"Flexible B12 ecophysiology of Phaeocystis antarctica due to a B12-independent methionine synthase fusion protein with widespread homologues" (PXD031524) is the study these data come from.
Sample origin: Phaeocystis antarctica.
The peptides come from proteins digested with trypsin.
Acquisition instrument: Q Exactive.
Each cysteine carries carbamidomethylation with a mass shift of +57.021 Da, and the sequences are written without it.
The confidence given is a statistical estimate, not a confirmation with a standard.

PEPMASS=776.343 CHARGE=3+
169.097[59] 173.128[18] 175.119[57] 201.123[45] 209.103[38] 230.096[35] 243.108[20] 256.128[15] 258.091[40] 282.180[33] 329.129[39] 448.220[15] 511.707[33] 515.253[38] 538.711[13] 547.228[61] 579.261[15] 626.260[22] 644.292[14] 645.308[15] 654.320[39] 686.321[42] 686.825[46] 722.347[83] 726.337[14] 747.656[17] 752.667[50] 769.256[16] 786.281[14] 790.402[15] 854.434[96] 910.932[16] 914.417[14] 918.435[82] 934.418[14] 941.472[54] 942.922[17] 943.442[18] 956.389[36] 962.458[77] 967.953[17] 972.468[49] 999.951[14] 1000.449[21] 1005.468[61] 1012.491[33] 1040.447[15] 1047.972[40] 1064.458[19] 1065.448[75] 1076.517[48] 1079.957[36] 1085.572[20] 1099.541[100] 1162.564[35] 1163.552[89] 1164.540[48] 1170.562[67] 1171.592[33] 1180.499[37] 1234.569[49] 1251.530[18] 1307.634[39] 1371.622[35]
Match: APCNGGDNAVHASASPLEGM(ox)AER [very high, 98%]
Modified residues: oxidation on M20
Formula: C92H147N31O36S2
Intensity explained: 58%
Cleavages seen: 14 of 22
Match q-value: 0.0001
From protein: Nucleoside-diphosphate kinase (PANT1444_LOCUS9086, A0A7S0EJZ2)
Taxon: Phaeocystis antarctica
Residues whose order the peaks leave open: G6-N8, A9-V10, P16-E18, G19-E22
Peak annotations: 1099.541 = y11-64; 854.434 = y8-64; 1163.552 = y11; 918.435 = y8; 1005.468 = y9; 547.228 = b11^2; 169.097 = b2; 175.119 = y1; 941.472 = y9-64; 752.667 = y22^3; 1234.569 = y12; 1076.517 = y10; 686.825 = y13^2 iso1; 686.321 = y13^2; 1047.972 = y21-64^2; 1307.634 = y13-64; 654.320 = y13-64^2; 329.129 = b3; 956.389 = b10; 1079.957 = y21^2; 1371.622 = y13; 626.260 = b13^2; 1000.449 = y20^2 iso1; 1251.530 = b13; 942.922 = y19^2; 967.953 = y20-64^2; 910.932 = y19-64^2; 769.256 = b8-17; 579.261 = y5; 256.128 = int ASP; 999.951 = y20^2; 786.281 = b8; 914.417 = y18^2; 934.418 = y19-17^2; 538.711 = b11-17^2